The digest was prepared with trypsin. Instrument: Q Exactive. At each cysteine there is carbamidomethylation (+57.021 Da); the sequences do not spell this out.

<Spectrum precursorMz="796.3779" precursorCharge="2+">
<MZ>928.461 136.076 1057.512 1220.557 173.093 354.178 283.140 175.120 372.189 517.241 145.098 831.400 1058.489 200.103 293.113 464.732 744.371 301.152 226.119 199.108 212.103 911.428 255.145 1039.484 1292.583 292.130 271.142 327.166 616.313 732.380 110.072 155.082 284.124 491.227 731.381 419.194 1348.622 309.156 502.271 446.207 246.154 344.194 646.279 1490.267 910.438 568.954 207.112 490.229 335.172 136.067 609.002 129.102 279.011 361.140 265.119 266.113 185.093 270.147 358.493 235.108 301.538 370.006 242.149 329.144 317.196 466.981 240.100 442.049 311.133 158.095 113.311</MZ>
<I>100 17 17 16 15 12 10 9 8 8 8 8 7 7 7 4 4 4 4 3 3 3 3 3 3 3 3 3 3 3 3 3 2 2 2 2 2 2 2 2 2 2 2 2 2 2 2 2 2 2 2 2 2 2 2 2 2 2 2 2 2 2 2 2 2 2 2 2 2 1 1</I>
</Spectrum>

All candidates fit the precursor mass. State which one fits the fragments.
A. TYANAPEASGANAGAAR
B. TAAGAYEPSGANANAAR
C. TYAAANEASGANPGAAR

Which one? B, TAAGAYEPSGANANAAR. The b and y ion matches total 4 for A, 15 for B and 4 for C.

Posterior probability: 99%
Ions assigned:
- y1, 175.120
- y2, 246.154
- y3, 317.196
- y5, 502.271
- y6, 616.313
- y8, 744.371
- y9, 831.400
- y10, 928.461
- y10 2+, 464.732
- y11, 1057.512
- y12, 1220.557
- y14, 1348.622
- b2, 173.093
- b4, 301.152
- b5, 372.189
- y1-NH3, 158.095
- y10-H2O, 910.438
- y10-NH3, 911.428
- y11-H2O, 1039.484
- b2-H2O, 155.082
- b3-H2O, 226.119
- b4-H2O, 283.140
- b5-H2O, 354.178
- b6-H2O, 517.241
- b7-H2O, 646.279
- a2, 145.098
- a5, 344.194
- internal PS, 185.093
- internal AAG, 200.103
- internal AY-CO, 207.112
- internal AY, 235.108
- internal YE-CO, 265.119
- internal AAGA, 271.142
- internal GAY, 292.130
- internal YE, 293.113
- immonium Y, 136.076